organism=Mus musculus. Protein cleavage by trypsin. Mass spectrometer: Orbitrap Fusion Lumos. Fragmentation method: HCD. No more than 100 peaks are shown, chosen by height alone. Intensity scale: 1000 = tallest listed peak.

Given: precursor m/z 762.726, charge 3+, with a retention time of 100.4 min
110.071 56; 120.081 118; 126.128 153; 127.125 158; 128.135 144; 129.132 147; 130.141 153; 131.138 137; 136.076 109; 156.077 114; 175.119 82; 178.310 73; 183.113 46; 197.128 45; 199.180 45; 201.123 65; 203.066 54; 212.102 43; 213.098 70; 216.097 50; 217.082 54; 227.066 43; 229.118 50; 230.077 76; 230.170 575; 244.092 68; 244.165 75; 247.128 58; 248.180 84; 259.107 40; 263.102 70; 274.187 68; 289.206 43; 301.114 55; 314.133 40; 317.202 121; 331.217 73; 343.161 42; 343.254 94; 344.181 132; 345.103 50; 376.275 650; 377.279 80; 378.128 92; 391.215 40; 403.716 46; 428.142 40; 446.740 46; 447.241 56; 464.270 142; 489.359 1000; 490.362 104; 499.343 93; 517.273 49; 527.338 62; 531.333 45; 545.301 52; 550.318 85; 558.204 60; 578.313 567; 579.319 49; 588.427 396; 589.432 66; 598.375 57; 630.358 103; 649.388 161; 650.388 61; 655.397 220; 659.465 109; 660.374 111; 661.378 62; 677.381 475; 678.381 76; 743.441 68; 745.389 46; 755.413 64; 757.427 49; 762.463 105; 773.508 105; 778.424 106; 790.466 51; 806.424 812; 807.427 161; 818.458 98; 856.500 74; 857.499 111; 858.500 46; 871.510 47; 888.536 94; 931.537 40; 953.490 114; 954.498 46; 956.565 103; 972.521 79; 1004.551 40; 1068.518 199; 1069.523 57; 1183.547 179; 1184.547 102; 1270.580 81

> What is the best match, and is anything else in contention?
(tmt)-SFNVEFDDSQDNAVLK(tmt)
Match confidence: very strong
Lower-ranked matches: none in contention

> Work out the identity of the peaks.
489.359 y2, 806.424 b5, 376.275 y1, 230.170 tag ion, 578.313 b3, 677.381 b4, 588.427 y3, 1068.518 b7, 1183.547 b8, 807.427 b5 M+1, 649.388 a4, 127.125 tag reporter, 130.141 tag reporter, 126.128 tag reporter, 129.132 tag reporter, 128.135 tag reporter, 464.270 b2, 131.138 tag reporter, 317.202 b1, 120.081 imm(F), 953.490 b6, 659.465 y4, 778.424 a5, 773.508 y5, 490.362 y2 M+1, 1184.547 b8 M+1, 888.536 y6, 378.128 internal FDD, 550.318 a3, 1270.580 b9, 377.279 y1 M+1, 230.077 internal DN, 678.381 b4 M+1, 263.102 internal FD, 244.092 internal QD, 589.432 y3 M+1, 201.123 internal VE-CO, 650.388 a4 M+1, 1069.523 b7 M+1, 301.114 internal DNA, 203.066 internal DS, 216.097 internal SQ, 229.118 internal VE, 579.319 b3 M+1, 871.510 y6-NH3, 954.498 b6 M+1, 289.206 a1, 343.161 internal NVE

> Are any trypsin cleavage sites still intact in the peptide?
Zero.

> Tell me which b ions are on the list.
b1, b2, b3, b4, b5, b6, b7, b8 and b9.

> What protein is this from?
Carbonic anhydrase 2 (Ca2, P00920), residues 65 to 80; it is shared, with other genes numbering 1.